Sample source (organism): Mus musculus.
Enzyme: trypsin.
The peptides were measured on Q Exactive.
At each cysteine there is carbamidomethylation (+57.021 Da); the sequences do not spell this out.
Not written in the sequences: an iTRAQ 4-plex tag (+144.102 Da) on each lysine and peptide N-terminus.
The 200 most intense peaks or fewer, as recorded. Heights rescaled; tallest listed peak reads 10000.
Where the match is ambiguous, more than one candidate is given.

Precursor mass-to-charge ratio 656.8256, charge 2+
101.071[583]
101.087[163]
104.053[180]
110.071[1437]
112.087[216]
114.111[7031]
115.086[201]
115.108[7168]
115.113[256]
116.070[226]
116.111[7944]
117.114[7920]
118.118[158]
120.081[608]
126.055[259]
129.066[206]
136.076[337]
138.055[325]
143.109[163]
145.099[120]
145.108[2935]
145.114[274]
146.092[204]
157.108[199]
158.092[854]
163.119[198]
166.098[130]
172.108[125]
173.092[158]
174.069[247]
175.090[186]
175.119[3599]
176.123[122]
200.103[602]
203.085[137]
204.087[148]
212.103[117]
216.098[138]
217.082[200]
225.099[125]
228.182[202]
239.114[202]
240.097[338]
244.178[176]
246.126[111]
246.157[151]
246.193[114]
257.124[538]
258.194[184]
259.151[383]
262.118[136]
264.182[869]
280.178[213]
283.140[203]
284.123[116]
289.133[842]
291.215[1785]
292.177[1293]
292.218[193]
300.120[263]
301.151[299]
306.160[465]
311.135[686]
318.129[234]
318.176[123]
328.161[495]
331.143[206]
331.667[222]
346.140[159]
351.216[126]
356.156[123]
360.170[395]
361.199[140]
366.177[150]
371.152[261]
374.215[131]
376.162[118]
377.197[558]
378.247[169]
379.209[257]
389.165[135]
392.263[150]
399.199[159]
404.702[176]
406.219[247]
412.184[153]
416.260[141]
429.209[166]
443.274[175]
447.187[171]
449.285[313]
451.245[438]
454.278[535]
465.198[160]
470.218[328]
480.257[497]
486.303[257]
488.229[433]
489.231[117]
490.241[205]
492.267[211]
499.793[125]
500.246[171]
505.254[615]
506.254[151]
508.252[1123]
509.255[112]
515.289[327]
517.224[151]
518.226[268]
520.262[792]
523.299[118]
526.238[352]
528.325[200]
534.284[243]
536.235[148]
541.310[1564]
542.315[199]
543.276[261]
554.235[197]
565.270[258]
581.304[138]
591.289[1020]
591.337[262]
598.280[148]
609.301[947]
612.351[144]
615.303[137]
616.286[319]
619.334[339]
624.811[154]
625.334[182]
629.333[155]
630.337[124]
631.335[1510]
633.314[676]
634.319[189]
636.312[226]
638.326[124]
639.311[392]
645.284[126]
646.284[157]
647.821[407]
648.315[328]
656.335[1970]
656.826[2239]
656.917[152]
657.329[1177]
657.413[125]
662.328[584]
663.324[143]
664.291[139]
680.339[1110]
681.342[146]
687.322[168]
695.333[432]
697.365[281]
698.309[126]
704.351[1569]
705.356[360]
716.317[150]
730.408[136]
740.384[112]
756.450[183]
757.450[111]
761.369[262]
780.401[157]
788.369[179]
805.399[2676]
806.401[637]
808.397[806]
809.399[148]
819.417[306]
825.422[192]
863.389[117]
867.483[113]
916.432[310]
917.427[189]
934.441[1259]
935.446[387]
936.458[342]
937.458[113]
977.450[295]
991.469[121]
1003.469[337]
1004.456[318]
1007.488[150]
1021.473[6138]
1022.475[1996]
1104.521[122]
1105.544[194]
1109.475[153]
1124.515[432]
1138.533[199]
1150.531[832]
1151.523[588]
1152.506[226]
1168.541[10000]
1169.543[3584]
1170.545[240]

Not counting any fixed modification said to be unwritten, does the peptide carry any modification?
No, none.

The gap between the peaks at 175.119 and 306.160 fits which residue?
The two peaks differ by 131.041; this matches methionine (M), residue mass 131.040.

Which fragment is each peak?
101.071 [imm(Q)], 104.053 [imm(M)], 112.087 [imm(R-NH3)], 114.111 [reporter ion], 115.108 [reporter ion], 115.113 [reporter ion], 116.111 [reporter ion], 117.114 [reporter ion], 118.118 [reporter ion isotope], 120.081 [imm(F)], 145.099 [int. TA-CO], 145.108 [tag ion], 157.108 [y1-H2O], 158.092 [y1-NH3], 172.108 [int. AQ-CO], 173.092 [int. TA], 175.090 [int. AM-CO], 175.119 [y1], 176.123 [y1 isotope], 200.103 [int. AQ], 203.085 [int. AM], 217.082 [int. SE], 257.124 [int. QQ], 264.182 [a1], 283.140 [int. TAQ-H2O], 289.133 [y2-NH3], 292.177 [b1], 300.120 [int. SET-H2O], 301.151 [int. TAQ], 306.160 [y2], 318.129 [int. SET], 328.161 [int. AQQ], 331.143 [int. QAM], 351.216 [a2], 360.170 [y3-NH3], 361.199 [b2-H2O], 377.197 [y3], 379.209 [b2], 389.165 [int. SETA], 399.199 [int. AQQA], 429.209 [int. TAQQ], 480.257 [a3], 488.229 [y4-NH3], 489.231 [y4-NH3 isotope], 490.241 [b3-H2O], 505.254 [y4], 506.254 [y4 isotope], 508.252 [b3], 509.255 [b3 isotope], 581.304 [a4], 591.289 [b4-H2O], 609.301 [b4], 616.286 [y5-NH3], 633.314 [y5], 634.319 [y5 isotope], 647.821 [p-H2O 2+], 656.826 [p 2+], 657.329 [p 2+ isotope], 662.328 [b5-H2O], 680.339 [b5], 681.342 [b5 isotope], 687.322 [y6-NH3], 704.351 [y6], 705.356 [y6 isotope], 780.401 [a6], 788.369 [y7-NH3], 805.399 [y7], 806.401 [y7 isotope], 808.397 [b6], 809.399 [b6 isotope], 916.432 [y8-H2O], 934.441 [y8], 935.446 [y8 isotope], 1003.469 [y9-H2O], 1004.456 [y9-NH3], 1007.488 [b8], 1021.473 [y9], 1022.475 [y9 isotope], 1138.533 [b9]

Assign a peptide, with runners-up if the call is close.
FSETAQQAMR - almost certain, 99%

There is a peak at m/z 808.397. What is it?
You are looking at b6 at m/z 808.397, which corresponds to the first 6 residues (FSETAQ), charge 1+.